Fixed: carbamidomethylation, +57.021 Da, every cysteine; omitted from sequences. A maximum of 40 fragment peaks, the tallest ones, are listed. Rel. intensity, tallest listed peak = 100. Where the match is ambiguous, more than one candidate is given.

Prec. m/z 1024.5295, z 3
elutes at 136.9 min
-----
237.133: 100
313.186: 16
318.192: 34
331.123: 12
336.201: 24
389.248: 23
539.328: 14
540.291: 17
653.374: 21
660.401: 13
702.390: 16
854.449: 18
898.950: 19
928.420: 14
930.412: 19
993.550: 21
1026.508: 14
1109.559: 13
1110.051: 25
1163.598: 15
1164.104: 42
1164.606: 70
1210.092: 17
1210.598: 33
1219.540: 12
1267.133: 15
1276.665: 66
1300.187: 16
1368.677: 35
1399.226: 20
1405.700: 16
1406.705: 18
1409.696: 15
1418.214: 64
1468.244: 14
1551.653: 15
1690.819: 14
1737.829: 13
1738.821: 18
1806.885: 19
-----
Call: HVVGFLGGSPSQVSEGKEPADFWSALGGKK
ID confidence: strong
Alternatives: none in contention
PTMs: none
Elemental formula: C139H211N37O42
Explained intensity: 61%
Backbone bonds with an ion: 11 of 29
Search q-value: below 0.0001
Protein match: Scinderin like b (scinlb, A0A671XT38)
Residues the ladder does not order: H1-V2, G4-F5, G7-S9, P10-V13, S14-K17, P19-D21, F22-W23, S24-L26, G27-K30
Labelled peaks: 237.133 b2; 318.192 b3-H2O; 336.201 b3; 389.248 y4; 540.291 b5; 653.374 b6; 660.401 y7; 854.449 b9; 993.550 y9; 1109.559 y21²⁺; 1110.051 y21²⁺ 13C; 1210.092 y24²⁺; 1210.598 y24²⁺ 13C; 1276.665 y12; 1368.677 y27²⁺; 1405.700 y13; 1406.705 y13 13C; 1409.696 y28-NH3²⁺; 1418.214 y28²⁺; 1806.885 y17

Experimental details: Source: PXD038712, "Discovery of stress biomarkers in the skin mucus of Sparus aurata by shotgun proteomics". The sample is from Sparus aurata. The sample: material: skin mucus; treatment: hypoxia. Protease for the digest: trypsin. Tandem mass spectra were obtained on Q Exactive.